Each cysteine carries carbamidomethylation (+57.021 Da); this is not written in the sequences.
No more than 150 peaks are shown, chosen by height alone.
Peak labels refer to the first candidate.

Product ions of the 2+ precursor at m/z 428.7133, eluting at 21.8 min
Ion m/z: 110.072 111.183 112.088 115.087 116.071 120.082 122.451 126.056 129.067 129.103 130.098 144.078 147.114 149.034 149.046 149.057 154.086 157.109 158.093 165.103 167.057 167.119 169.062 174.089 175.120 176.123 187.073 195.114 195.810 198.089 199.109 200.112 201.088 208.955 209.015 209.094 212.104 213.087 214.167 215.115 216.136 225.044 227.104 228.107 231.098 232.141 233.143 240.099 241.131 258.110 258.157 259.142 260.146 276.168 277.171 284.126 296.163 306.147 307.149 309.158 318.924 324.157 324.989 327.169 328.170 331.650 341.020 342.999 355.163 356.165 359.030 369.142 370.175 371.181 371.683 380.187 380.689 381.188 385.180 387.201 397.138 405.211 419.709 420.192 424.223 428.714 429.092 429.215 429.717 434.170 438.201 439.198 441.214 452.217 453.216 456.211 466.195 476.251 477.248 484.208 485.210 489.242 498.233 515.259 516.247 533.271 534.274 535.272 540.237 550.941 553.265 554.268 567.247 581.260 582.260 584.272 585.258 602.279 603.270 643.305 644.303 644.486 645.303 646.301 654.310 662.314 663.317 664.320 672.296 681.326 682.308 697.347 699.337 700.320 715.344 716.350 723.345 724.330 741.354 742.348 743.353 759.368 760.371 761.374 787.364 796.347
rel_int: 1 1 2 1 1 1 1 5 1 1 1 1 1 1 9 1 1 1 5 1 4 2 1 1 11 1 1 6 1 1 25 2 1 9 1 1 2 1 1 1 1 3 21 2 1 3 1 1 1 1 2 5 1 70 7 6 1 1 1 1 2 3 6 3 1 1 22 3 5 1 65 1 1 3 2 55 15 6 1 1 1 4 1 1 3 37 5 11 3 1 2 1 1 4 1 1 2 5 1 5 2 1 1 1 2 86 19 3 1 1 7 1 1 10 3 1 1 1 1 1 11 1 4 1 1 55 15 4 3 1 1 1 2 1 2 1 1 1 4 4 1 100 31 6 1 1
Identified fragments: y1 (175.12), y2 (276.17), y3 (405.21), y4 (476.25), y5 (533.27), y6 (662.31), y7 (759.37), y7^2+ (380.19), b2 (195.11), b3 (324.16), b5 (452.22), b6 (581.26), b7 (682.31), y1-18 (157.11), y1-17 (158.09), y2-18 (258.16), y2-17 (259.14), y3-18 (387.20), y5-18 (515.26), y5-17 (516.25), y6-18 (644.30), y7-18 (741.35), y7-17 (742.35), y7-18^2+ (371.18), b3-18 (306.15), a2 (167.12), a3 (296.16), a5 (424.22), a6 (553.27), a7 (654.31), p-18^2+ (419.71), p^2+ (428.71), int. GA (129.07), int. EG-18 (169.06), int. EG (187.07), int. PE-28 (199.11), int. AE (201.09), int. PE-18 (209.09), int. ET-18 (213.09), int. PE (227.10), int. ET (231.10), int. EGA-18 (240.10), int. EGA (258.11), int. PEG (284.13), int. PEGA (355.16), int. PEGAE (484.21), int. PEGAET (585.26), Imm-R-17 (112.09), y1 isotope (176.12), int. PE-28 isotope (200.11), int. PE isotope (228.11), y2-17 isotope (260.15), y2 isotope (277.17), int. PEGA isotope (356.17), y7-18^2+ isotope (371.68), y7^2+ isotope (380.69), y7^2+ 2nd isotope (381.19), p^2+ isotope (429.22), p^2+ 2nd isotope (429.72), int. PEGAE isotope (485.21), y5 isotope (534.27), y5 2nd isotope (535.27), a6 isotope (554.27), b6 isotope (582.26), y6-18 isotope (645.30), y6-18 2nd isotope (646.30), y6 isotope (663.32), y6 2nd isotope (664.32), y7-17 isotope (743.35), y7 isotope (760.37), y7 2nd isotope (761.37)
ID: PPEGAETR (0.99)
Molecular formula: C35H57N11O14
Calculated mass: 855.4086 Da
Error: +4.0 ppm
Bonds covered: 7 of 7
From protein: SURP and G-patch domain-containing protein 1 (SUGP1, Q8IWZ8)
Position in protein: 182-189
Taxon: Homo sapiens
Residues whose order the peaks leave open: none

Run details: This one is from Homo sapiens. Peptide fragmentation: HCD.